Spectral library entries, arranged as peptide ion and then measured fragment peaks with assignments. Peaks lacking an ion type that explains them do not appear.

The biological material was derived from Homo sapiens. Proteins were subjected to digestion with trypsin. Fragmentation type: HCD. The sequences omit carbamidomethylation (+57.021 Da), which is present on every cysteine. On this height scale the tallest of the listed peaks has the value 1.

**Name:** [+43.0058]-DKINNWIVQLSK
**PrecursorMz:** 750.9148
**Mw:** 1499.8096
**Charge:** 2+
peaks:
#1 Peak: 129.1022 / 0.59 = y1-H2O
#2 Peak: 130.0864 / 0.25 = y1-NH3
#3 Peak: 147.1127 / 0.54 = y1
#4 Peak: 159.0915 / 0.20 = imm(W)
#5 Peak: 173.1282 / 0.14 = internal LS-CO
#6 Peak: 201.1232 / 0.22 = internal LS
#7 Peak: 228.1338 / 0.25 = internal IN
#8 Peak: 234.1441 / 0.55 = y2
#9 Peak: 242.1499 / 0.23 = internal QL
#10 Peak: 270.1081 / 0.70 = b2-NH3
#11 Peak: 287.1348 / 1.00 = b2
#12 Peak: 341.2176 / 0.15 = internal IVQ
#13 Peak: 347.2278 / 0.45 = y3
#14 Peak: 383.1907 / 0.18 = b3-NH3
#15 Peak: 400.2193 / 0.30 = b3
#16 Peak: 415.1710 / 0.19 = internal NNW
#17 Peak: 457.2769 / 0.14 = y4-H2O
#18 Peak: 458.2560 / 0.19 = y4-NH3
#19 Peak: 475.2875 / 0.49 = y4
#20 Peak: 528.2568 / 0.15 = internal INNW
#21 Peak: 574.3560 / 0.70 = y5
#22 Peak: 687.4398 / 0.54 = y6
#23 Peak: 873.5173 / 0.38 = y7
#24 Peak: 987.5671 / 0.30 = y8
#25 Peak: 1084.5712 / 0.13 = y9-NH3
#26 Peak: 1101.6049 / 0.74 = y9
#27 Peak: 1214.6887 / 0.37 = y10
P(correct): 99%